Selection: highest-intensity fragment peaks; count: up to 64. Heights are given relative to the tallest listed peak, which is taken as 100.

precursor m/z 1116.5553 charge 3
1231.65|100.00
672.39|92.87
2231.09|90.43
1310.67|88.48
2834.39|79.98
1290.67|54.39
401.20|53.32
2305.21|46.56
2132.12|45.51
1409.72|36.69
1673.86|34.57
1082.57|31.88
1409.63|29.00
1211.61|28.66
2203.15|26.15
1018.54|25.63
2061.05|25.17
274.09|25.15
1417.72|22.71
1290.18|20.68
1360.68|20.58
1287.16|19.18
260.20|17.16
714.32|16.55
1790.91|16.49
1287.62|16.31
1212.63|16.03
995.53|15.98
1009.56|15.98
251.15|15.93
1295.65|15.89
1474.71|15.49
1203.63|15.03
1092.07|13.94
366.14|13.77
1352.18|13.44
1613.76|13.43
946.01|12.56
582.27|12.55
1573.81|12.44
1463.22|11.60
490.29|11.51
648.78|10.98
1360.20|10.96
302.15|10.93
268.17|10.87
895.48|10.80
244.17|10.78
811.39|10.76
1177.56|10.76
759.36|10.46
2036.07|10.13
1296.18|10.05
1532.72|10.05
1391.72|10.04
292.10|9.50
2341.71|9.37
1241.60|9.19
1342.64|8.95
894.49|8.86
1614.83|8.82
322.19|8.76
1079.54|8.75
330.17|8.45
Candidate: ATLDIDEQGTTAAAVTGVEIRPTSYDPLSDLK, probable
Mods: none | Chemical formula: C144H235N37O54 | Precursor error: -10.1 ppm | Matched intensity: 39% | From protein: Thyroxine-binding globulin (serpina7, F8W5C3) | Measured neutral mass: 3346.644 Da
Explained peaks:
1231.65|100.00 [y24 2+]
672.39|92.87 [y6]
2231.09|90.43 [?]
1310.67|88.48 [?]
2834.39|79.98 [y27]
1290.67|54.39 [?]
401.20|53.32 [b4]
2305.21|46.56 [?]
2132.12|45.51 [y20]
1409.72|36.69 [?]
1673.86|34.57 [?]
1082.57|31.88 [?]
1409.63|29.00 [?]
1211.61|28.66 [?]
2203.15|26.15 [y21]
1018.54|25.63 [?]
2061.05|25.17 [y19]
274.09|25.15 [?]
1417.72|22.71 [y27 2+]
1290.18|20.68 [?]
1360.68|20.58 [?]
1287.16|19.18 [y25-NH3 2+]
260.20|17.16 [y2]
714.32|16.55 [?]
1790.91|16.49 [?]
1287.62|16.31 [b13]
1212.63|16.03 [?]
995.53|15.98 [y18 2+]
1009.56|15.98 [?]
251.15|15.93 [?]
1295.65|15.89 [y25 2+]
1474.71|15.49 [?]
1203.63|15.03 [?]
1092.07|13.94 [?]
366.14|13.77 [?]
1352.18|13.44 [?]
1613.76|13.43 [?]
946.01|12.56 [y17 2+]
582.27|12.55 [?]
1573.81|12.44 [?]
1463.22|11.60 [?]
490.29|11.51 [?]
648.78|10.98 [?]
1360.20|10.96 [y26 2+]
302.15|10.93 [?]
268.17|10.87 [b3-H2O]
895.48|10.80 [y16 2+]
244.17|10.78 [?]
811.39|10.76 [?]
1177.56|10.76 [?]
759.36|10.46 [?]
2036.07|10.13 [?]
1296.18|10.05 [?]
1532.72|10.05 [?]
1391.72|10.04 [y12]
292.10|9.50 [?]
2341.71|9.37 [?]
1241.60|9.19 [?]
1342.64|8.95 [?]
894.49|8.86 [?]
1614.83|8.82 [?]
322.19|8.76 [?]
1079.54|8.75 [?]
330.17|8.45 [internal-TLD]

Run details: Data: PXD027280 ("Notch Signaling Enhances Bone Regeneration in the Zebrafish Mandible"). This sample is of Danio rerio origin. The sample: material: regenerating mandible tissue. The protease here was trypsin. Note that the instrument was Q Exactive HF. Fragment m/z values are singly charged equivalents where a charge could be assigned, and as recorded otherwise.